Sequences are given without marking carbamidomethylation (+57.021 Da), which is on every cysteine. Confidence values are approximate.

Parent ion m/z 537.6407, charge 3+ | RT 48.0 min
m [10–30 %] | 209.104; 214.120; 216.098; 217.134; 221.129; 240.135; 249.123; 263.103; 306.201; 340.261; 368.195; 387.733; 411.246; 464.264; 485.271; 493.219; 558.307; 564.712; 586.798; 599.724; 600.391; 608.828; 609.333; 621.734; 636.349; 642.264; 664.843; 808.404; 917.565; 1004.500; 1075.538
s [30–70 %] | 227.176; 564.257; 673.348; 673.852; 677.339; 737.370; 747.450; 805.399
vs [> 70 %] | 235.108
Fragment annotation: y(5)+ at 564.257, b(2)+ at 227.176, y(6)+ at 677.339, y(7)+ at 805.399, PAAQQL internal at 609.333, y(4)+ at 493.219, b(3)+ at 340.261, y(9)+ at 1004.500, PAA internal at 240.135, y(10)+ at 1075.538, y(11)++ at 586.798, PAAQ internal at 368.195
First choice: LLLVPAAQQLACSAR [0.99]
Elemental formula: C70H123N21O20S; Theoretical neutral mass: 1609.8974 Da; Intensity explained: 31%

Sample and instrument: The sample was taken from Galleria mellonella. Recorded for this sample: material: saliva; time: larva; medium: beeswax. Proteolysis: trypsin. Spectra from Q Exactive HF.